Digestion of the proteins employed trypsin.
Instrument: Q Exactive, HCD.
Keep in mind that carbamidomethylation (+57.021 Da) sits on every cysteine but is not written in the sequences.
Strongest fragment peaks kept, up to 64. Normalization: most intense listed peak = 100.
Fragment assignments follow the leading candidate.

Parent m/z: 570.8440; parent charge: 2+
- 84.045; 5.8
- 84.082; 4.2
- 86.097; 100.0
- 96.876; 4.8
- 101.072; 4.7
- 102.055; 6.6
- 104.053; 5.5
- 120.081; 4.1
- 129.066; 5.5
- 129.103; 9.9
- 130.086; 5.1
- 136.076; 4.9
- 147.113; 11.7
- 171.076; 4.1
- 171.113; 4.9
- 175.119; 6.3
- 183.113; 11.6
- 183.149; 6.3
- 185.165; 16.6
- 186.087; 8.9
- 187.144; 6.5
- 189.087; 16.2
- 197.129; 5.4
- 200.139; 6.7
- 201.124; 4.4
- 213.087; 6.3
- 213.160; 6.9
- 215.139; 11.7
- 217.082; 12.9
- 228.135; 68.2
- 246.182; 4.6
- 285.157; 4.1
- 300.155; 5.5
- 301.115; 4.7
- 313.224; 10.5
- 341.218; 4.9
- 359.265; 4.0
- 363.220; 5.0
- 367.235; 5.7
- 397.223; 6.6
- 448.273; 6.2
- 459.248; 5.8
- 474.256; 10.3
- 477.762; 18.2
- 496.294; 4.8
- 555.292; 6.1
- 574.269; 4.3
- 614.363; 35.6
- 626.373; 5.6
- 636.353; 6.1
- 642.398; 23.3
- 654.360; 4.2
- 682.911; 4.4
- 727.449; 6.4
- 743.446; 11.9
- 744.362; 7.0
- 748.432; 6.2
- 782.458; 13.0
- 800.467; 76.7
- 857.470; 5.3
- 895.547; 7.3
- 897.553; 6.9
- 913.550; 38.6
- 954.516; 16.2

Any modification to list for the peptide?
Negative.

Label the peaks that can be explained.
- 84.082: immonium K-NH3
- 86.097: immonium L/I
- 101.072: a2
- 129.066: b2
- 129.103: y1-H2O
- 130.086: y1-NH3
- 147.113: y1
- 171.113: internal IG
- 185.165: internal VI-CO
- 200.139: a3
- 213.160: internal VI
- 228.135: b3
- 246.182: y2
- 313.224: a4
- 341.218: b4
- 359.265: y3
- 363.220: y6-H2O(2+)
- 397.223: internal PWL
- 448.273: y8-H2O(2+)
- 496.294: internal PWLV
- 642.398: y5
- 743.446: y6
- 782.458: y7-H2O
- 800.467: y7
- 895.547: y8-H2O
- 913.550: y8

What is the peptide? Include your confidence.
  AGVIGTPWLVK (0.99)

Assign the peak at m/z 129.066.
The identity of the m/z 129.066 peak is b2: the first 2 residues (AG), charge 1+.

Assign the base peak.
For m/z 86.097, the assignment is immonium L/I: the immonium ion of leucine or isoleucine.